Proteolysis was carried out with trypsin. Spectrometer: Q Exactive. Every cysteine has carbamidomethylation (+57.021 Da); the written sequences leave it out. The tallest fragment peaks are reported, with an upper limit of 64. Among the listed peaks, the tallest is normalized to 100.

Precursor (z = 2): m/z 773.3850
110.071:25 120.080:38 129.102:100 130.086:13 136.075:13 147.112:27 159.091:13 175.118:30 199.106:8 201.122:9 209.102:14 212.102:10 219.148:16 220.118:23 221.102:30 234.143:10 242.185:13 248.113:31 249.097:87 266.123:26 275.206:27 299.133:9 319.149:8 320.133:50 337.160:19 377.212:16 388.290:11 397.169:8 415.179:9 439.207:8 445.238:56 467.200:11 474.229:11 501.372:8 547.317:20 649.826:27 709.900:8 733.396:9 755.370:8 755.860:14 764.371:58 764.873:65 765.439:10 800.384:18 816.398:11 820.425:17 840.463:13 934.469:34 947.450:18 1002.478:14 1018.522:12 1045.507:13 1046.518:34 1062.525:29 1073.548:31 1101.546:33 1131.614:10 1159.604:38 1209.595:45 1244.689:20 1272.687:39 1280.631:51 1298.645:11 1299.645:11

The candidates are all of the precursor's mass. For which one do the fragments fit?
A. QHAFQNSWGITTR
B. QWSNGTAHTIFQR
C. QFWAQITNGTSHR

Choice A (QHAFQNSWGITTR).

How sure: confident
Matched peaks:
imm H 110.071
imm F 120.080
imm W 159.091
y1+ 175.118
internal HA 209.102
b2-H2O+ 248.113
b2-NH3+ 249.097
b2+ 266.123
b3-H2O+ 319.149
b3-NH3+ 320.133
b3+ 337.160
y3+ 377.212
b4-NH3+ 467.200
y5+ 547.317
y6+ 733.396
parent-H2O++ 764.371
parent-H2O++ iso1 764.873
y7+ 820.425
y8+ 934.469
y9-NH3+ 1045.507
y9+ 1062.525
y10+ 1209.595
y11+ 1280.631